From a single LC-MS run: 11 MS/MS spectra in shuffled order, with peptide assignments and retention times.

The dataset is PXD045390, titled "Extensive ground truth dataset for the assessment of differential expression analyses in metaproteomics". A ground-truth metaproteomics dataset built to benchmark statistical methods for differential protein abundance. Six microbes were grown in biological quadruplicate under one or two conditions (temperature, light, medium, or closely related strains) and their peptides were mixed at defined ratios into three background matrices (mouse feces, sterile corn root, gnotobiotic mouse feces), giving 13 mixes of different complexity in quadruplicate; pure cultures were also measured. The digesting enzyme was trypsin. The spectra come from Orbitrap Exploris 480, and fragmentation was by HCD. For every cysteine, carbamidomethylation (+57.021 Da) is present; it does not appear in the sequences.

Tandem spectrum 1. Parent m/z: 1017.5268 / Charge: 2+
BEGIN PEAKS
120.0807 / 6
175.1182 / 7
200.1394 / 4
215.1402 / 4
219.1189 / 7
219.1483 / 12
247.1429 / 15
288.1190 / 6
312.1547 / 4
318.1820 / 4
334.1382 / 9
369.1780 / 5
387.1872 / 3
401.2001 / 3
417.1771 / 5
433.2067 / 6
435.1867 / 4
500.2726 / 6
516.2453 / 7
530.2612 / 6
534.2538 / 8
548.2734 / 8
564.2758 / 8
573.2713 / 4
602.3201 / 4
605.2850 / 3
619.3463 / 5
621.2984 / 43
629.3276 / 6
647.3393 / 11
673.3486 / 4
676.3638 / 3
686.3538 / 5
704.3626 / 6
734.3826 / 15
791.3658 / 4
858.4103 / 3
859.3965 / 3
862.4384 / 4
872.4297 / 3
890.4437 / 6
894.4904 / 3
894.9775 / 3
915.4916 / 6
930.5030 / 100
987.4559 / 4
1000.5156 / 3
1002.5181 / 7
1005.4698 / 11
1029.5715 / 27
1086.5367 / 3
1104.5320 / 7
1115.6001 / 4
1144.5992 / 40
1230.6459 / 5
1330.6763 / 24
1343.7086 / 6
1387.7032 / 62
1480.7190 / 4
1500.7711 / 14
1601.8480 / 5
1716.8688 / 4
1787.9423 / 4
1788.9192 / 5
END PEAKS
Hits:
- VFADTLGWDVPVIGPYER, 0.90
Annotation: 175.1182: y1+, 564.2758: y4+, 621.2984: y5+, 734.3826: y6+, 930.5030: y8+, 1029.5715: y9+, 1144.5992: y10+, 1330.6763: y11+, 1387.7032: y12+, 1500.7711: y13+, 1601.8480: y14+, 1716.8688: y15+, 247.1429: b2+, 318.1820: b3+, 433.2067: b4+, 534.2538: b5+, 647.3393: b6+, 704.3626: b7+, 890.4437: b8+, 1005.4698: b9+, 1104.5320: b10+, 516.2453: b5-H2O+, 629.3276: b6-H2O+, 686.3538: b7-H2O+, 872.4297: b8-H2O+, 987.4559: b9-H2O+, 1086.5367: b10-H2O+, 219.1483: a2+, 619.3463: a6+, 676.3638: a7+, 215.1402: int(TL), 288.1190: int(ADT), 312.1547: int(DVP), 334.1382: int(FAD), 387.1872: int(DTLG), 401.2001: int(ADTL), 435.1867: int(FADT), 120.0807: F immonium
Retention time: 123.1 min

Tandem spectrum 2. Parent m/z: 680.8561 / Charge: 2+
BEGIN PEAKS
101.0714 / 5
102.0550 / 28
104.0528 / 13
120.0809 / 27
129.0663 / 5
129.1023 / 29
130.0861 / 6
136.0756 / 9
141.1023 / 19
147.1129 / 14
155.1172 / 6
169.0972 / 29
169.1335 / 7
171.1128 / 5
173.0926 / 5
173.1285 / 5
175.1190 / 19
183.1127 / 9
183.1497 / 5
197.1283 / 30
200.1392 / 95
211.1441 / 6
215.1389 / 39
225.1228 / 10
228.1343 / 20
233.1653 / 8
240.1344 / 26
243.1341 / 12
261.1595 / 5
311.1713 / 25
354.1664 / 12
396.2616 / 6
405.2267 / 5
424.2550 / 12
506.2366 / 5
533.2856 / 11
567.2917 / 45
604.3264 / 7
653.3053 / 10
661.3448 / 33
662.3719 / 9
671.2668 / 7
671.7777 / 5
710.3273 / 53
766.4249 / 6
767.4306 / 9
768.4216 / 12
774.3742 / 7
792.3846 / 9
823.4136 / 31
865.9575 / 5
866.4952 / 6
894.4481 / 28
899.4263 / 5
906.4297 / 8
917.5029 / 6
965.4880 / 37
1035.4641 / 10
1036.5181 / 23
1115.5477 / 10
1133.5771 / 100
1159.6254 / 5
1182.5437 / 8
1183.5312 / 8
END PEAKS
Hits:
- NIPAAALGFMAER, 0.99
Annotation: 175.1190: y1+, 506.2366: y4+, 653.3053: y5+, 710.3273: y6+, 823.4136: y7+, 894.4481: y8+, 965.4880: y9+, 1036.5181: y10+, 1133.5771: y11+, 567.2917: y11++, 228.1343: b2+, 200.1392: a2+, 141.1023: int(PA-CO), 169.0972: int(PA), 171.1128: int(LG), 183.1497: int(IP-CO), 211.1441: int(IP), 240.1344: int(PAA), 311.1713: int(PAAA), 424.2550: int(PAAAL), 102.0550: E immonium, 104.0528: M immonium, 120.0809: F immonium
Probably co-isolated: EIELEDKFENMGAQMVR [z=3] - 243.1341: b2+, 405.2267: y3+, 533.2856: y4+, 604.3264: y5+, 661.3448: y6+, 792.3846: y7+, 906.4297: y8+, 1035.4641: y9+, 1182.5437: y10+
Retention time: 102.1 min

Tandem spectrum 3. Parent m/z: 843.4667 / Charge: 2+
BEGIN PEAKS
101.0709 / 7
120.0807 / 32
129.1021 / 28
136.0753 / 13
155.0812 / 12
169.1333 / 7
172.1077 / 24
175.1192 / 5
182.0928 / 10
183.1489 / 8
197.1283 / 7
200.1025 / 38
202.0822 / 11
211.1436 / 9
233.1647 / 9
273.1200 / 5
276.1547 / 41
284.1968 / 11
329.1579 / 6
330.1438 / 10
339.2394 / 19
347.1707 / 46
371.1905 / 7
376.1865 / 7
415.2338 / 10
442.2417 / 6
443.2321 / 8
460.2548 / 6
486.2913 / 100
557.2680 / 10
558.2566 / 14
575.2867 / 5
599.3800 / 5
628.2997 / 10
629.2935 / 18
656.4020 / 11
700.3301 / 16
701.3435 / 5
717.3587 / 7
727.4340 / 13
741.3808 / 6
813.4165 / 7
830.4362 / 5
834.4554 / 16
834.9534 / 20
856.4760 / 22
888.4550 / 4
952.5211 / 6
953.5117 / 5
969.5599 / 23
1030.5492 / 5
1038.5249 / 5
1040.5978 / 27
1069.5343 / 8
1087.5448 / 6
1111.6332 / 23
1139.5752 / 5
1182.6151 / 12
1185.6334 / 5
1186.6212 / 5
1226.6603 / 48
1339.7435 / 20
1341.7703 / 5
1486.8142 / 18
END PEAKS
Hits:
- QAFIDAAIEAGIPIKE, 0.90
Annotation: 276.1547: y2+, 486.2913: y4+, 599.3800: y5+, 656.4020: y6+, 727.4340: y7+, 856.4760: y8+, 969.5599: y9+, 1040.5978: y10+, 1111.6332: y11+, 1226.6603: y12+, 1339.7435: y13+, 1486.8142: y14+, 200.1025: b2+, 347.1707: b3+, 460.2548: b4+, 575.2867: b5+, 717.3587: b7+, 830.4362: b8+, 1087.5448: b11+, 182.0928: b2-H2O+, 329.1579: b3-H2O+, 330.1438: b3-NH3+, 442.2417: b4-H2O+, 443.2321: b4-NH3+, 557.2680: b5-H2O+, 558.2566: b5-NH3+, 629.2935: b6-NH3+, 700.3301: b7-NH3+, 813.4165: b8-NH3+, 1069.5343: b11-H2O+, 1182.6151: b12-H2O+, 101.0709: a1+, 172.1077: a2+, 834.4554: precursor-H2O++, 183.1489: int(IP-CO), 211.1436: int(IP), 339.2394: int(PIK), 371.1905: int(IDAA), 376.1865: int(FID), 120.0807: F immonium, 834.9534: precursor-H2O++ 13C
Retention time: 117.7 min

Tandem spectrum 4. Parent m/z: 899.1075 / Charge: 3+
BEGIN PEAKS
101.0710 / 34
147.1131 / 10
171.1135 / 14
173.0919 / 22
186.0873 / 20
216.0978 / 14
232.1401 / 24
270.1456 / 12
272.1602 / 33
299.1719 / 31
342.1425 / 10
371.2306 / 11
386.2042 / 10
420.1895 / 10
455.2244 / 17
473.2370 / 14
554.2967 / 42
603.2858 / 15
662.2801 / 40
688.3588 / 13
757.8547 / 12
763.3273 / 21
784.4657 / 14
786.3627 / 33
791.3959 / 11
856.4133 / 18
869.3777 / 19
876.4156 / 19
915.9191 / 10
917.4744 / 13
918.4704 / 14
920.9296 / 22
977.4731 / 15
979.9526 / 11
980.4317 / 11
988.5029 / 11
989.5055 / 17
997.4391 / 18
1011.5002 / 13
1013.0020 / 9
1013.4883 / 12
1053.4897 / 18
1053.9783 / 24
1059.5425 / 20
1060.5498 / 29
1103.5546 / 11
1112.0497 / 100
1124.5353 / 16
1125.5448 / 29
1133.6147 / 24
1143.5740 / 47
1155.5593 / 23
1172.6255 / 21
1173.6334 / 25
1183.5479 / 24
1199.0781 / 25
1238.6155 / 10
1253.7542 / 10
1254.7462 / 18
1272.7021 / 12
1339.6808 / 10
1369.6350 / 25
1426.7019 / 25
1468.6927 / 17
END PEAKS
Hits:
- IGQSSPTAIEGSVVWSVQHEAGQDGR, 0.99
Annotation: 232.1401: y2+, 603.2858: y6+, 869.3777: y8+, 997.4391: y9+, 1183.5479: y11+, 1369.6350: y12+, 1468.6927: y13+, 856.4133: y16++, 920.9296: y17++, 977.4731: y18++, 1013.0020: y19++, 1112.0497: y21++, 1155.5593: y22++, 1199.0781: y23++, 171.1135: b2+, 299.1719: b3+, 386.2042: b4+, 473.2370: b5+, 980.4317: y9-NH3+, 455.2244: b5-H2O+, 270.1456: int(PTA), 101.0710: Q immonium
Probably co-isolated: TAVVSTINGDANVPFYK [z=2] - 147.1131: y1+, 173.0919: b2+, 272.1602: b3+, 371.2306: b4+, 554.2967: y4+, 1124.5353: y10+, 1143.5740: b12+, 1339.6808: b14+
Retention time: 92.1 min

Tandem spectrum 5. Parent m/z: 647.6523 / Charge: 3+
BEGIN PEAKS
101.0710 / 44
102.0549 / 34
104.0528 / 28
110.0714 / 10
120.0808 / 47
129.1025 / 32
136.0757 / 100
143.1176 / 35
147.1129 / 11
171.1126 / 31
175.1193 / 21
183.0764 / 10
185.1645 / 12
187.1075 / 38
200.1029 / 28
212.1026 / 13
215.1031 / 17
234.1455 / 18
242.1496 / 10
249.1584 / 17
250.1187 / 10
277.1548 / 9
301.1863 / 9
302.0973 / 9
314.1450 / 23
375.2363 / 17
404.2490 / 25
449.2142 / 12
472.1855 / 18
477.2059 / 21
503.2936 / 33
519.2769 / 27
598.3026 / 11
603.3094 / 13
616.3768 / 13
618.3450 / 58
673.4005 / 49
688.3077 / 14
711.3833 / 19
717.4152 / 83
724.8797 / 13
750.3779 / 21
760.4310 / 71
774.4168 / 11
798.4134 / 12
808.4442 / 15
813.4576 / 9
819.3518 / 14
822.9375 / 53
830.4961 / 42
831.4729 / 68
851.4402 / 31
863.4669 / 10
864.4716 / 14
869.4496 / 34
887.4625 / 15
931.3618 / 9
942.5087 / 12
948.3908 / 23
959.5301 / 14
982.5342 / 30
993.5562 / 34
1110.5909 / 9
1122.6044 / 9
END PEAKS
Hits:
- AQNYPNMEYIVVDGLSK, 0.99
Annotation: 147.1129: y1+, 234.1455: y2+, 404.2490: y4+, 519.2769: y5+, 618.3450: y6+, 717.4152: y7+, 830.4961: y8+, 993.5562: y9+, 1122.6044: y10+, 200.1029: b2+, 314.1450: b3+, 477.2059: b4+, 688.3077: b6+, 819.3518: b7+, 948.3908: b8+, 129.1025: y1-H2O+, 813.4576: y8-NH3+, 183.0764: b2-NH3+, 931.3618: b8-NH3+, 449.2142: a4+, 472.1855: int(PNME), 101.0710: Q immonium, 102.0549: E immonium, 104.0528: M immonium, 136.0757: Y immonium
Probably co-isolated: DVFVHISALQASGIQSLR [z=3] - 175.1193: y1+, 215.1031: b2+, 375.2363: y3+, 503.2936: y4+, 598.3026: b5+, 616.3768: y5+, 673.4005: y6+, 711.3833: b6+, 760.4310: y7+, 798.4134: b7+, 831.4729: y8+, 869.4496: b8+, 959.5301: y9+, 982.5342: b9+, 1110.5909: b10+
Retention time: 109.8 min

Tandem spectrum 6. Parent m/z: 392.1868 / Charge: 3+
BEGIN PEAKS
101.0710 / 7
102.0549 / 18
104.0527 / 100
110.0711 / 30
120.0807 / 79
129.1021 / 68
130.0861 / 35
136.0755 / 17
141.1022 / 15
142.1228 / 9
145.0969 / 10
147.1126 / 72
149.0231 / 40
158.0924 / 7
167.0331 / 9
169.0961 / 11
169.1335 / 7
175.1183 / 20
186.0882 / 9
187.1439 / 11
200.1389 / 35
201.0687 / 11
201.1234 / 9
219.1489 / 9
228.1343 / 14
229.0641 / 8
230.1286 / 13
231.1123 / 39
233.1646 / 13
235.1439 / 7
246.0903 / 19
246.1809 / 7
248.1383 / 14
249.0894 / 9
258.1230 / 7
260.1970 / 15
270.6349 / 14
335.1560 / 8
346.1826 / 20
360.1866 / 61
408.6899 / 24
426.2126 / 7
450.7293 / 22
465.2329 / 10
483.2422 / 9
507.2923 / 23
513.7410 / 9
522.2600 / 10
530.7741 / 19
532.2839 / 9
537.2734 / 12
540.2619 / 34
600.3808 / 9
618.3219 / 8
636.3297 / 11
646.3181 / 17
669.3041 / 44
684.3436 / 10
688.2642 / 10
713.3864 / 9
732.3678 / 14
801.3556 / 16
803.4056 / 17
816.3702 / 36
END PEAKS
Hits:
- MNLFEGHGNR, 0.99
Annotation: 175.1183: y1+, 346.1826: y3+, 483.2422: y4+, 540.2619: y5+, 270.6349: y5++, 669.3041: y6+, 335.1560: y6++, 816.3702: y7+, 408.6899: y7++, 465.2329: y8++, 246.0903: b2+, 158.0924: y1-NH3+, 513.7410: y9-NH3++, 229.0641: b2-NH3+, 102.0549: E immonium, 104.0527: M immonium, 110.0711: H immonium, 120.0807: F immonium
Retention time: 47.9 min

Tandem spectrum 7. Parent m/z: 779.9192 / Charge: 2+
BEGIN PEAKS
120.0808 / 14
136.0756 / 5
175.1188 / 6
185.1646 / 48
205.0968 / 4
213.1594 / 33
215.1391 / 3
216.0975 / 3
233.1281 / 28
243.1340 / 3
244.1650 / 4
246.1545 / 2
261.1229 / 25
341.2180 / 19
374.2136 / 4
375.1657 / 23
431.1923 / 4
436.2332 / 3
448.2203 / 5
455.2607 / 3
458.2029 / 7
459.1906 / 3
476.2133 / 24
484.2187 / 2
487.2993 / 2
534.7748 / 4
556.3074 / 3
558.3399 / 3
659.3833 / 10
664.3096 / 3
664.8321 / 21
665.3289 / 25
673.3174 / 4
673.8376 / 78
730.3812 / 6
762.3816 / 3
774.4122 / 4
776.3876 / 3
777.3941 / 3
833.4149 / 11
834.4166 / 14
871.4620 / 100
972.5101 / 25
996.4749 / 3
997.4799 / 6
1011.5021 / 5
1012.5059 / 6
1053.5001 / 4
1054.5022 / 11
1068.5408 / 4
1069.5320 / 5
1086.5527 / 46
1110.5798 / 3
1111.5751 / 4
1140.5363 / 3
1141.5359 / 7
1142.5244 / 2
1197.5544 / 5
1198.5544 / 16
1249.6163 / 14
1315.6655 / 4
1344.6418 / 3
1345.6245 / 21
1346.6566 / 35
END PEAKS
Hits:
- VLPYNTPDTALQAR, 0.99
Annotation: 175.1188: y1+, 246.1545: y2+, 374.2136: y3+, 487.2993: y4+, 558.3399: y5+, 659.3833: y6+, 774.4122: y7+, 871.4620: y8+, 436.2332: y8++, 972.5101: y9+, 1086.5527: y10+, 1249.6163: y11+, 1346.6566: y12+, 673.8376: y12++, 730.3812: y13++, 213.1594: b2+, 1068.5408: y10-H2O+, 1069.5320: y10-NH3+, 534.7748: y10-H2O++, 664.8321: y12-H2O++, 665.3289: y12-NH3++, 455.2607: b4-H2O+, 185.1646: a2+, 216.0975: int(NT), 233.1281: int(PY-CO), 261.1229: int(PY), 375.1657: int(PYN), 476.2133: int(PYNT), 136.0756: Y immonium
Probably co-isolated: IVFGSGYGGYTNPPK [z=2] - 244.1650: y2+, 341.2180: y3+, 556.3074: y5+, 776.3876: y7+, 833.4149: y8+, 996.4749: y9+, 1053.5001: y10+, 1140.5363: y11+, 1197.5544: y12+
Retention time: 77.6 min

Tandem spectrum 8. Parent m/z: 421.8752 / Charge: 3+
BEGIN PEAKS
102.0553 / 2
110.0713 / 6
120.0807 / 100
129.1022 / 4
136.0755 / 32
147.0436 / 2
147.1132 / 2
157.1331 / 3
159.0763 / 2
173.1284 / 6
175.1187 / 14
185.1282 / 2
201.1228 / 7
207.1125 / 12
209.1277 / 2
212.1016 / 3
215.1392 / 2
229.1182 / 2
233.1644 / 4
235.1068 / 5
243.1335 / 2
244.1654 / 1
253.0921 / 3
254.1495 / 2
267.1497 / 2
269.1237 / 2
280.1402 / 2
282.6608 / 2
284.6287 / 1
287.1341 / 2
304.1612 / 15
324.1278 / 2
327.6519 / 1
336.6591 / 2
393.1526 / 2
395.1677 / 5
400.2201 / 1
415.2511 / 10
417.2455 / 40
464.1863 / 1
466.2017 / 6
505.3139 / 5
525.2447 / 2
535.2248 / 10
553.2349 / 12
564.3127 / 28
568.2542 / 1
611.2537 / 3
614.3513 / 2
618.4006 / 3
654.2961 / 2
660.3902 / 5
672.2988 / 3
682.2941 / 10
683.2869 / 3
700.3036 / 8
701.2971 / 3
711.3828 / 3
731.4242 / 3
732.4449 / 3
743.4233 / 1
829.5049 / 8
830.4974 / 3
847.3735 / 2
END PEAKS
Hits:
- AAHDASFFLER, 0.99
Annotation: 175.1187: y1+, 304.1612: y2+, 417.2455: y3+, 209.1277: y3++, 564.3127: y4+, 282.6608: y4++, 711.3828: y5+, 280.1402: b3+, 395.1677: b4+, 466.2017: b5+, 553.2349: b6+, 700.3036: b7+, 847.3735: b8+, 287.1341: y2-NH3+, 400.2201: y3-NH3+, 535.2248: b6-H2O+, 682.2941: b7-H2O+, 525.2447: a6+, 159.0763: int(AS), 207.1125: int(SF-CO), 215.1392: int(LE-CO), 235.1068: int(SF), 243.1335: int(LE), 253.0921: int(HD), 324.1278: int(AHD), 102.0553: E immonium, 110.0713: H immonium, 120.0807: F immonium
Retention time: 65.8 min

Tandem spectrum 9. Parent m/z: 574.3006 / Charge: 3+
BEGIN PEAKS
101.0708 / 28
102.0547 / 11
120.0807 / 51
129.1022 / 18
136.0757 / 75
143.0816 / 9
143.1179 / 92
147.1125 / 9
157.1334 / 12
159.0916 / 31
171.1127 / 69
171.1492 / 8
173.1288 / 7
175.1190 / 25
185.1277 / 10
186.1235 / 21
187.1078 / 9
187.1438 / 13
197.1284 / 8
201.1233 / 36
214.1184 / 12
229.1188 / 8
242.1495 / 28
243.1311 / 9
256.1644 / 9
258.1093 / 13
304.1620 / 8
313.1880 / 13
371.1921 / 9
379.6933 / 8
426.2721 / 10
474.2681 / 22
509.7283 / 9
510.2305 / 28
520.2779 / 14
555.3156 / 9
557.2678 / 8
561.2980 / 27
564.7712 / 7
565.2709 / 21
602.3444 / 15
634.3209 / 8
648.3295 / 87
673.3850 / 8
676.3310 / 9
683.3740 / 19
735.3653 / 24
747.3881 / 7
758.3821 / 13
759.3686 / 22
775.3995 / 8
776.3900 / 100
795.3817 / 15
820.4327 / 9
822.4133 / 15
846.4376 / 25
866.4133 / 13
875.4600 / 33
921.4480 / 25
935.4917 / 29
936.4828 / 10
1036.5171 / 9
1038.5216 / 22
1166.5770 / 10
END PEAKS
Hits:
- AVAALEQYVQSSGLER, 0.99
Annotation: 175.1190: y1+, 304.1620: y2+, 474.2681: y4+, 561.2980: y5+, 648.3295: y6+, 776.3900: y7+, 875.4600: y8+, 1038.5216: y9+, 1166.5770: y10+, 171.1127: b2+, 242.1495: b3+, 313.1880: b4+, 426.2721: b5+, 555.3156: b6+, 683.3740: b7+, 846.4376: b8+, 758.3821: y7-H2O+, 759.3686: y7-NH3+, 379.6933: y7-H2O++, 143.1179: a2+, 143.0816: int(AA), 157.1334: int(AL-CO), 185.1277: int(AL), 256.1644: int(AAL), 258.1093: int(EQ), 371.1921: int(LEQ), 101.0708: Q immonium, 102.0547: E immonium, 136.0757: Y immonium
Retention time: 94.1 min

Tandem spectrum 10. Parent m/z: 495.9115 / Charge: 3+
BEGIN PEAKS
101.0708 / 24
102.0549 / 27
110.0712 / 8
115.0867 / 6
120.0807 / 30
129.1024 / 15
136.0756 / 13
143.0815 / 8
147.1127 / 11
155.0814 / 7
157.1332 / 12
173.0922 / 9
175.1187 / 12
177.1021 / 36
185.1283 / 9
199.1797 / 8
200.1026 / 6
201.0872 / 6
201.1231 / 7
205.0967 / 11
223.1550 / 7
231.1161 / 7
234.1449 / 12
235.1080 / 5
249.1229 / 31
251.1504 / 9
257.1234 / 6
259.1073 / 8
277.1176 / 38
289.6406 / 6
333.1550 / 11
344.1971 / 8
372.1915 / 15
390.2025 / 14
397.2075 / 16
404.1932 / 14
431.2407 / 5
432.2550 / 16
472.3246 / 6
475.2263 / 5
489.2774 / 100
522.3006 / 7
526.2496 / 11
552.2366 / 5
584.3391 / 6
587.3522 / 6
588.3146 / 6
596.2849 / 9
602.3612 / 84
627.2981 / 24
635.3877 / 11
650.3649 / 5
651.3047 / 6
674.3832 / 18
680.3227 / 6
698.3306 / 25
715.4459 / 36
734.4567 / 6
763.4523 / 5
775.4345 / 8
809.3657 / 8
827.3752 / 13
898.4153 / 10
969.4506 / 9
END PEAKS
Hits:
- GFQAIAAEATEYSK, 0.99
Annotation: 147.1127: y1+, 234.1449: y2+, 397.2075: y3+, 526.2496: y4+, 627.2981: y5+, 698.3306: y6+, 827.3752: y7+, 898.4153: y8+, 969.4506: y9+, 205.0967: b2+, 333.1550: b3+, 404.1932: b4+, 588.3146: b6+, 129.1024: y1-H2O+, 680.3227: y6-H2O+, 809.3657: y7-H2O+, 177.1021: a2+, 101.0708: Q immonium, 102.0549: E immonium, 120.0807: F immonium, 136.0756: Y immonium
Probably co-isolated: HLPTM(ox)LTSDLALR [z=3] - 175.1187: y1+, 251.1504: b2+, 472.3246: y4+, 587.3522: y5+, 596.2849: b5+, 674.3832: y6+, 775.4345: y7+
Retention time: 82.4 min

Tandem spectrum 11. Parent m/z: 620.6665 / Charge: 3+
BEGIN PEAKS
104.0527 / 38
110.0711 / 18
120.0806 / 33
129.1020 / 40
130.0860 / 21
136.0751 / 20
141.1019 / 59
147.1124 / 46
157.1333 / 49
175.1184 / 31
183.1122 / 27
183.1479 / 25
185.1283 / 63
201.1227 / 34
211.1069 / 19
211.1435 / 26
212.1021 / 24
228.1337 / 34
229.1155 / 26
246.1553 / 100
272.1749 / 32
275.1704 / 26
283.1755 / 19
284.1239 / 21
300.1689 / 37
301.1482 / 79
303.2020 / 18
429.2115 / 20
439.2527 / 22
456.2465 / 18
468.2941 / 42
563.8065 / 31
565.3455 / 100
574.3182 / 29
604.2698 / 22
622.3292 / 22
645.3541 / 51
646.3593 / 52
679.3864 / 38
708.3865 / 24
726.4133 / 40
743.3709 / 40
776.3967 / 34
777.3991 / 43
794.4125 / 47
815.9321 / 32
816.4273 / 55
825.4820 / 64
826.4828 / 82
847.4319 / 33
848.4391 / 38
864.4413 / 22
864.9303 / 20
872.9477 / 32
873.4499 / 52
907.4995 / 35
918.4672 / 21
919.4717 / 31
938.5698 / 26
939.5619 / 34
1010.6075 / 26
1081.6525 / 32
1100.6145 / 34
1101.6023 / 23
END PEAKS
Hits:
- LWEVSQPLLDNPPPVR, 0.90
Annotation: 175.1184: y1+, 468.2941: y4+, 565.3455: y5+, 283.1755: y5++, 679.3864: y6+, 794.4125: y7+, 907.4995: y8+, 300.1689: b2+, 429.2115: b3+, 743.3709: b6+, 776.3967: y7-H2O+, 1100.6145: y10-NH3+, 272.1749: a2+, 439.2527: int(PLLD), 456.2465: int(LLDN)
Probably co-isolated: VIDREIVLAAMADAIQK [z=3] - 147.1124: y1+, 275.1704: y2+, 574.3182: y5+, 645.3541: y6+, 726.4133: b6+, 825.4820: b7+, 847.4319: y8+, 918.4672: y9+, 938.5698: b8+
Retention time: 110.7 min